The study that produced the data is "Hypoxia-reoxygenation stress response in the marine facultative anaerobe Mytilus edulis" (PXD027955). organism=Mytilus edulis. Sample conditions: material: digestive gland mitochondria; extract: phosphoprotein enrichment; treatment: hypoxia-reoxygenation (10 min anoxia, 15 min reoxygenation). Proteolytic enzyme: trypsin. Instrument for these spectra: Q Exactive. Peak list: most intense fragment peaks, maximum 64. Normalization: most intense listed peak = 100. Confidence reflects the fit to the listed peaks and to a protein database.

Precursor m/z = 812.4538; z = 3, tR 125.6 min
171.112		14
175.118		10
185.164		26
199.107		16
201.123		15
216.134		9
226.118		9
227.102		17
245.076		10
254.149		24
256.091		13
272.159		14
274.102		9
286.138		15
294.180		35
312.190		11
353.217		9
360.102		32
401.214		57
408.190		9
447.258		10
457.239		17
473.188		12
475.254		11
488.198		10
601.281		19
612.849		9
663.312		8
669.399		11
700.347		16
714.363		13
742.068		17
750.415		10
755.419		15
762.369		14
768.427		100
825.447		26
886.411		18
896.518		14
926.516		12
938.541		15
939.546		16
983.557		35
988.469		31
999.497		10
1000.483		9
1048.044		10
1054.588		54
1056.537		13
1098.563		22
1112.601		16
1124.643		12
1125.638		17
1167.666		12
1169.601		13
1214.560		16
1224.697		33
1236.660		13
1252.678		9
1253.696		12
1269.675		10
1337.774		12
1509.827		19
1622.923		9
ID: VLKDEDILGDLGLASKPTLYFK
ID confidence: 0.99
Alternative assignments: n/a
Mass error: +1.5 ppm | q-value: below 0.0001 | Measured neutral mass: 2434.340 Da | Residues the ladder does not order: V1-K3, D4-D6, G9-D10, A14-S15, P17-L19, F21-K22
Peak labels:
294.18: y2
457.24: y3
768.43: y6
896.52: y7
1054.59: y9
1167.67: y10
1224.70: y11
612.85: y11(2+)
1337.77: y12
669.40: y12(2+)
1509.83: y14
755.42: y14(2+)
1622.92: y15
1048.04: y19(2+)
700.35: b6
926.52: b8
1098.56: b10
750.42: y6-H2O
825.45: b16-H2O(2+)
185.16: a2
171.11: int LG
199.11: int PT
216.13: int SK
245.08: int DE
254.15: int LAS-H2O
272.16: int LAS
286.14: int LGD
312.19: int PTL
360.10: int DED
473.19: int DEDI
475.25: int PTLY
488.20: int KDED